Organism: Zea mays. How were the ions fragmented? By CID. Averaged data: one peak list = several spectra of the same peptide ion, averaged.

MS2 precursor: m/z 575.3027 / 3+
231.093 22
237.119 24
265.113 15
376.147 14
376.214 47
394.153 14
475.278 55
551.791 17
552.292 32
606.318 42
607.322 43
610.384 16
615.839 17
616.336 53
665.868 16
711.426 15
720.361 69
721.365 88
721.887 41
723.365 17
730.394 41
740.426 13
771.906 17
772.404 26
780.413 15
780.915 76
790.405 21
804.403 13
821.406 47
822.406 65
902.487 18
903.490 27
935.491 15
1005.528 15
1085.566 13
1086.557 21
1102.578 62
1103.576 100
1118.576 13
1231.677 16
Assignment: YTEVKPALTN(+0.98)MVSAAK (99%)
Calculated mass: 1722.8862 Da
Matched intensity: 74%
Backbone bonds with an ion: 11 of 15
Residues the ladder does not order: P6-A7, S13-K16
Peak annotations:
376.214,y4
475.278,y5
606.318,y6
721.365,y7
822.406,y8
935.491,y9
1103.576,y11
552.292,y11++
1231.677,y12
616.336,y12++
665.868,y13++
730.394,y14++
780.915,y15++
265.113,b2
394.153,b3
902.487,b8
1118.576,b10
804.403,y8-H2O
1085.566,y11-H2O
1086.557,y11-NH3
607.322,y12-H2O++
721.887,y14-NH3++
771.906,y15-H2O++
376.147,b3-H2O
772.404,b7-NH3
780.413,b15-H2O++
237.119,a2
231.093,internal TE